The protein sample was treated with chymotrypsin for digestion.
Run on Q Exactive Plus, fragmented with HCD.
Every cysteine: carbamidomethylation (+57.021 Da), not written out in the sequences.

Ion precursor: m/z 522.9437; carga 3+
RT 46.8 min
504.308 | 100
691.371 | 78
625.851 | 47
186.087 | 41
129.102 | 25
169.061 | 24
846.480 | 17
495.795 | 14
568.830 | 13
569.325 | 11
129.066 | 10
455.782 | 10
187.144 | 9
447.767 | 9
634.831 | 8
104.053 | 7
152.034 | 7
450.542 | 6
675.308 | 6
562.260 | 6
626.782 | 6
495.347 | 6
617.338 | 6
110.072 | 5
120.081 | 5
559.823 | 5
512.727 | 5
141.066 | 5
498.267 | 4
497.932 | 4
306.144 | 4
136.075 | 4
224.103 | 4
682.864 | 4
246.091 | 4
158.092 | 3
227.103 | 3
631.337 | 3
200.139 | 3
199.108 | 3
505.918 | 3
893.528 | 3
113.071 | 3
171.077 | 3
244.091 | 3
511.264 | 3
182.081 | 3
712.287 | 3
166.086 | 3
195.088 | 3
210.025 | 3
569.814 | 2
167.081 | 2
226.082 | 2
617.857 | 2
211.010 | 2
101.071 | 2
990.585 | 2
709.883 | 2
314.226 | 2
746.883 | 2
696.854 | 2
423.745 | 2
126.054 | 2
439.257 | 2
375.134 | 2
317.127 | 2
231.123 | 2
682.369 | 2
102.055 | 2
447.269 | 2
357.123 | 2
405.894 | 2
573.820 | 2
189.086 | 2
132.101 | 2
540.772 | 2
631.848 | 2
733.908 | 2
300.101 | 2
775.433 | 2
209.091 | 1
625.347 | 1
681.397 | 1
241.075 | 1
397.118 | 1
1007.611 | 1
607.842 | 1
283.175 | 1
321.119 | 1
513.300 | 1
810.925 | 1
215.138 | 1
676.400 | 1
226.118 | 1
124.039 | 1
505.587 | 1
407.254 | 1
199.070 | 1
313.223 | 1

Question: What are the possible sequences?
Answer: GQMNEPPGARARVAL (very strong, 99%)

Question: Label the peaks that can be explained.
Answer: 132.101 -> y1, 407.254 -> y8++, 455.782 -> y9++, 1007.611 -> y10, 504.308 -> y10++, 568.830 -> y11++, 625.851 -> y12++, 691.371 -> y13++, 186.087 -> b2, 317.127 -> b3, 893.528 -> y9-NH3, 447.269 -> y9-NH3++, 990.585 -> y10-NH3, 495.795 -> y10-NH3++, 559.823 -> y11-H2O++, 617.338 -> y12-NH3++, 682.369 -> y13-H2O++, 682.864 -> y13-NH3++, 746.883 -> y14-NH3++, 169.061 -> b2-NH3, 300.101 -> b3-NH3, 158.092 -> a2, 129.066 -> internal GA, 199.108 -> internal EP-CO, 209.091 -> internal EP-H2O, 226.082 -> internal NE-H2O, 226.118 -> internal PGA, 227.103 -> internal EP, 244.091 -> internal NE, 246.091 -> internal MN, 357.123 -> internal MNE-H2O, 375.134 -> internal MNE, 101.071 -> immonium Q, 102.055 -> immonium E, 104.053 -> immonium M

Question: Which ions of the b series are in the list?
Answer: b2 and b3.